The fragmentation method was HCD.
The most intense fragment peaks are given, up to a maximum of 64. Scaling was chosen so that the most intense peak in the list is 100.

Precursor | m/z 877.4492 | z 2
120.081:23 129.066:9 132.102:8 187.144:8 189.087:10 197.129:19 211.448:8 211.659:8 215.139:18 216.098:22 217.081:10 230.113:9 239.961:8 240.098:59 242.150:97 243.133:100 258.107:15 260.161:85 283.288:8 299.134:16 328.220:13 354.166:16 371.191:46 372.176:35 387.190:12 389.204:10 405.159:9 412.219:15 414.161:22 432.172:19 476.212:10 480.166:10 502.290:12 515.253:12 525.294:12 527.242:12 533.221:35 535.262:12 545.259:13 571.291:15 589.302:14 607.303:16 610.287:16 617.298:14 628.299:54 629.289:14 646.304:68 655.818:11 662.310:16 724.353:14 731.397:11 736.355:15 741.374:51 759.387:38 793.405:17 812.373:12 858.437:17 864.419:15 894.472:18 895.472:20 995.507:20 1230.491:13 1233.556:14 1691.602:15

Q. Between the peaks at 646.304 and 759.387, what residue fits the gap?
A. Observed difference: 113.083. Matching residue: leucine or isoleucine (L/I). Residue mass: 113.084.

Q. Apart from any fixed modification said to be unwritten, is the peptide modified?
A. Negative.

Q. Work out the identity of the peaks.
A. 132.102 (y1+), 260.161 (y2+), 389.204 (y3+), 502.290 (y4+), 793.405 (y7+), 995.507 (y9+), 217.081 (b2+), 432.172 (b4+), 533.221 (b5+), 646.304 (b6+), 759.387 (b7+), 242.150 (y2-H2O+), 243.133 (y2-NH3+), 371.191 (y3-H2O+), 372.176 (y3-NH3+), 414.161 (b4-H2O+), 628.299 (b6-H2O+), 741.374 (b7-H2O+), 189.087 (a2+), 731.397 (a7+), 187.144 (int. TL-CO), 197.129 (int. TL-H2O), 215.139 (int. TL), 216.098 (int. SQ), 230.113 (int. QT), 240.098 (int. EQ-H2O), 258.107 (int. EQ), 387.190 (int. GSLE), 120.081 (imm F)

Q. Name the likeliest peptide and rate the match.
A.
1) TDSQTLLTTFGSLEQL (firm, 99%)

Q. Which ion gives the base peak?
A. It is y2-NH3+ at m/z 243.133: the last 2 residues (QL), charge 1+ after loss of ammonia.

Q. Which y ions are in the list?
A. y1, y2, y3, y4, y7 and y9.